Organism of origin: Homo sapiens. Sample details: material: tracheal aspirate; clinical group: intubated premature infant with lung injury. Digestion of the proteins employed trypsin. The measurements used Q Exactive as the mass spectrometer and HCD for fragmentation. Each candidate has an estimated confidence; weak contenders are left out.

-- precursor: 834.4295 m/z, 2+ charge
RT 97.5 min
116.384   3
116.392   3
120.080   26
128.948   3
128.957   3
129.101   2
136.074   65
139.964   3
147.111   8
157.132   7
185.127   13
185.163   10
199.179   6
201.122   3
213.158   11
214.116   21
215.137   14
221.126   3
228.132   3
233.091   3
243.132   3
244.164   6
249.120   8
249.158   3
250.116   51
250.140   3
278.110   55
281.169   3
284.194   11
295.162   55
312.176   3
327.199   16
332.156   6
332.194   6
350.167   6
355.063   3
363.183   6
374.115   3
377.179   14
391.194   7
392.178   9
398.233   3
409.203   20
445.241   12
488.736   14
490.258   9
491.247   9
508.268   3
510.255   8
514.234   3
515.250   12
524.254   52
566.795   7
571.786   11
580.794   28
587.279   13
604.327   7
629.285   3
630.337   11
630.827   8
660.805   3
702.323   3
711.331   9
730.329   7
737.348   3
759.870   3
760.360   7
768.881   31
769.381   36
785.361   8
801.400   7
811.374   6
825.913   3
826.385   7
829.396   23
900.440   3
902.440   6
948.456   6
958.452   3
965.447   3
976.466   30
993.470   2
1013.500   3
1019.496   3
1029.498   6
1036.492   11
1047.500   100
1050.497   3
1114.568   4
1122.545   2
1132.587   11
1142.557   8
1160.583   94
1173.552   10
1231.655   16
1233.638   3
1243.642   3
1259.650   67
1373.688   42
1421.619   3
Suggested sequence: ELDRDTVFALVNYI
Probability: 99%
Modifications: none | Monoisotopic mass: 1666.8566 Da | Share of listed intensity explained: 79% | Backbone bonds with an ion: 10 of 13 | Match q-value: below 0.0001 | Protein match: Alpha-1-antitrypsin (SERPINA1, P01009) | Residues: 199-212 | Protein's organism: Homo sapiens | Cleavage: one end was not made by the enzyme
Explained peaks:
295.162: y2
409.203: y3
508.268: y4
243.132: b2
629.285: b5
730.329: b6
829.396: b7
976.466: b8
488.736: b8^2
1047.500: b9
524.254: b9^2
1160.583: b10
580.794: b10^2
1259.650: b11
1373.688: b12
768.881: b13^2
391.194: y3-H2O
392.178: y3-NH3
490.258: y4-H2O
491.247: y4-NH3
604.327: y5-NH3
958.452: b8-H2O
1029.498: b9-H2O
515.250: b9-H2O^2
571.786: b10-H2O^2
759.870: b13-H2O^2
215.137: a2
801.400: a7
1132.587: a10
1231.655: a11
825.913: precursor-NH3^2
157.132: int. AL-CO
185.127: int. AL
185.163: int. LV-CO
201.122: int. TV
213.158: int. LV
214.116: int. VN
250.116: int. NY-CO
278.110: int. NY
284.194: int. ALV
327.199: int. LVN
332.194: int. FAL
377.179: int. VNY
398.233: int. ALVN
120.080: F immonium
136.074: Y immonium
769.381: b13^2 13C